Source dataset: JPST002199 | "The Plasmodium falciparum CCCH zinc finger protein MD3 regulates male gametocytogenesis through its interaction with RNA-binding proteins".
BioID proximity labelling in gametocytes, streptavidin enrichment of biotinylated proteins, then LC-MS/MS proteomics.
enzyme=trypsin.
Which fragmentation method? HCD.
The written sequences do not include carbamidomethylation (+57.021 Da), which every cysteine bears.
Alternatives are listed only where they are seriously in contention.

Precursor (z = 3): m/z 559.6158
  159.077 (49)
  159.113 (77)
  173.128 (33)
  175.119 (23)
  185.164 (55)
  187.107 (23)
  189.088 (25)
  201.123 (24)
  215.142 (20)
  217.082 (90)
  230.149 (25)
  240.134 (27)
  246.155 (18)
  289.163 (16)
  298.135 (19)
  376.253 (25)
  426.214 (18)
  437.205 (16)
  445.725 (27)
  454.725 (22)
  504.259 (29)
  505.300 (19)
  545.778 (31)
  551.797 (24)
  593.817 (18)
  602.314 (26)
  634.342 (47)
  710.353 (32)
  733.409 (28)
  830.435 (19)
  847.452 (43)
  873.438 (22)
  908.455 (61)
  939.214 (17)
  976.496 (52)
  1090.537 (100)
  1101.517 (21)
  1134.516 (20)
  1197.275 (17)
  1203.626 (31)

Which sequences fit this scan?
ASVSEINENVEETKK
Match probability: 99%
Runners-up: none in contention

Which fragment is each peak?
b2+ at 159.077, int. SV-CO at 159.113, int. SV at 187.107, int. SE-CO at 189.088, int. SE at 217.082, a3+ at 230.149, b3-H2O+ at 240.134, y3+ at 376.253, y4+ at 505.300, y9++ at 545.778, y10++ at 602.314, y5+ at 634.342, y12++ at 710.353, y6+ at 733.409, y7-NH3+ at 830.435, y7+ at 847.452, y8+ at 976.496, y9+ at 1090.537, y10+ at 1203.626

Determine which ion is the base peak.
m/z 1090.537: y9+, the last 9 residues (NENVEETKK), charge 1+.